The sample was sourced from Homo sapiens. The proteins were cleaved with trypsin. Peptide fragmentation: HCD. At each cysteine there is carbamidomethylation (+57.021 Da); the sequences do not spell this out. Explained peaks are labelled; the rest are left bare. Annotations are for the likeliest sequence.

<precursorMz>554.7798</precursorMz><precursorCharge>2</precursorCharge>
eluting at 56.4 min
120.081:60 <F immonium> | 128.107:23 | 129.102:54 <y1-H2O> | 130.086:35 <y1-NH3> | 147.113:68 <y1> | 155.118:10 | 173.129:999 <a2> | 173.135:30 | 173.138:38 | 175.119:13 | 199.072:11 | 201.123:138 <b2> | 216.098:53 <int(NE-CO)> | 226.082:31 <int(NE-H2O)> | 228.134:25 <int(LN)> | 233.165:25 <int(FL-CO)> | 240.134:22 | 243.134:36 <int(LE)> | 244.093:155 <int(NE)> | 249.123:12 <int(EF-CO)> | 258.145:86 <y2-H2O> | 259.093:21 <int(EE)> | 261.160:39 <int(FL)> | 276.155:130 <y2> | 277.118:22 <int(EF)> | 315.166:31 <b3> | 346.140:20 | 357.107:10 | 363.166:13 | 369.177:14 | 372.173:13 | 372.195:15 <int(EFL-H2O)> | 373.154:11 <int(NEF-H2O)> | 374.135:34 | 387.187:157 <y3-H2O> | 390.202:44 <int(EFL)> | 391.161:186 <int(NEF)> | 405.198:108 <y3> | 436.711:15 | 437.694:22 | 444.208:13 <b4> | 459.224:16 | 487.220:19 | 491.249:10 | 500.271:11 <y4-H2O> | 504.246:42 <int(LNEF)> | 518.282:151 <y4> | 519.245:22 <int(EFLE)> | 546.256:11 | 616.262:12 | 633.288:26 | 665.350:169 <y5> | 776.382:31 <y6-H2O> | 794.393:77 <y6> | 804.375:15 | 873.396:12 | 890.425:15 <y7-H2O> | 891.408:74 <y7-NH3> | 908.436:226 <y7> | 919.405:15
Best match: SLNEFLEEK 0.99
Formula: C49H77N11O18
Precursor mass error: +0.2 ppm
Explained intensity: 89%
From protein: Cytoplasmic dynein 2 heavy chain 1 (DYNC2H1, Q8NCM8)
Precursor neutral mass: 1107.545 Da
Residues whose order the peaks leave open: S1-L2